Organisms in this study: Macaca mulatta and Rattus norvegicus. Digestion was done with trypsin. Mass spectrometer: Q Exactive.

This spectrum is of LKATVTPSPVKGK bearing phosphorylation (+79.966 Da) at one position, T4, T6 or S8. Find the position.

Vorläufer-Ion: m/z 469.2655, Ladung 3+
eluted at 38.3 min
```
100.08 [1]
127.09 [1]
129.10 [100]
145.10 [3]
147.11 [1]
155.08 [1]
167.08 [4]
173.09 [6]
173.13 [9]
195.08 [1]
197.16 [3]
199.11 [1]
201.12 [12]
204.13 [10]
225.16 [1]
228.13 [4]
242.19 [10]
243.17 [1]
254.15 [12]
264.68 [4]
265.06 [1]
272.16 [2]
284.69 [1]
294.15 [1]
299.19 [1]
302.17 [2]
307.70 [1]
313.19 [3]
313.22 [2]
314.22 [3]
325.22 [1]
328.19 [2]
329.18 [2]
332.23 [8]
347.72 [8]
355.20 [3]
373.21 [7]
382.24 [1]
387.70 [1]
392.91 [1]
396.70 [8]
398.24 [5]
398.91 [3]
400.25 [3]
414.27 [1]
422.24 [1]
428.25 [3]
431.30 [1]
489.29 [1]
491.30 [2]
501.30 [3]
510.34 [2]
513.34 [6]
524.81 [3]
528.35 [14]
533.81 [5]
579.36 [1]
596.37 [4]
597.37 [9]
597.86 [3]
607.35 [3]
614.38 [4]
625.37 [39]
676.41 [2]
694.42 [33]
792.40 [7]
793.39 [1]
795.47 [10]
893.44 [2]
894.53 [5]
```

Modification site S8, peptide LKATVTPS(ph)PVKGK. Take y7++ at 396.70, b6+ at 614.38 and y7+ at 792.40: this evidence fits S8 and not T6. The observation of y7++ at 396.70, b5+ at 513.34 and y7+ at 792.40 is consistent with S8 and inconsistent with T4.

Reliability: firm
Peak annotations: y1-H2O+ = 129.10, y5+ = 528.35, internal-ATV-H2O = 254.15, y2+ = 204.13, y8-H3PO4+ = 795.47, b2+ = 242.19, y6-H3PO4+ = 597.37, y3+ = 332.23, y7++ = 396.70, internal-ATVT = 373.21, y7+ = 792.40, b5+ = 513.34, y11-H3PO4++ = 533.81, y8-H3PO4++ = 398.24, y9-H3PO4+ = 894.53, b6+ = 614.38, y5++ = 264.68, b6-H2O+ = 596.37, y12-H3PO4++ = 597.86, internal-KATV = 400.25, y3-H2O+ = 314.22, b3+ = 313.22, internal-TVT = 302.17, internal-ATV = 272.16, y8+ = 893.44, y6-H3PO4++ = 299.19, internal-PVKG = 382.24, y1+ = 147.11, b2-NH3+ = 225.16, b4+ = 414.27, y7-H2O++ = 387.70, y4+ = 431.30, b6++ = 307.70, internal-PVK = 325.22